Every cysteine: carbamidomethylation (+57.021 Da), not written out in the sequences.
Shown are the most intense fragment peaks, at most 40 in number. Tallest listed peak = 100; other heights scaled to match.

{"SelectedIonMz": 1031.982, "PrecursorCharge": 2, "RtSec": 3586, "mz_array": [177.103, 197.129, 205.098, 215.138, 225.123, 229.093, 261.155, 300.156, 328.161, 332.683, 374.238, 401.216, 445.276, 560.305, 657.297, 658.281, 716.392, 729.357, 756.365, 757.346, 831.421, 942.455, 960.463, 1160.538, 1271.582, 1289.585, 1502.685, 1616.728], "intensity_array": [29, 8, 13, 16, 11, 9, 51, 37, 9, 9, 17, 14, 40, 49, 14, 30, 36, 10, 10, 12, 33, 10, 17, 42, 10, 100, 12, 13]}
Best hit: ELGFNNVEEAEDGVDALNK
ID confidence: 99%
PTMs: none
Theoretical neutral mass: 2061.9491 Da
Cleavages seen: 12 of 18
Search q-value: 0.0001
Source protein: Chemotaxis protein CheY (cheY, P0AE68)
Stretches of unproven order: E1-G3, N6-V7, E9-A10, G13-V14, N18-K19
Peak annotations: 177.103: int(GF-CO); 205.098: int(GF); 215.138: a2; 225.123: b2-H2O; 229.093: int(NN); 261.155: y2; 300.156: b3; 328.161: int(NNV); 374.238: y3; 445.276: y4; 560.305: y5; 657.297: b6-H2O; 658.281: b6-NH3; 716.392: y7; 756.365: b7-H2O; 757.346: b7-NH3; 831.421: y8; 942.455: y9-H2O; 960.463: y9; 1160.538: y11; 1271.582: y12-H2O; 1289.585: y12; 1502.685: y14; 1616.728: y15

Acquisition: Origin (species): Escherichia coli. Digestion of the proteins employed trypsin. Run on Q Exactive.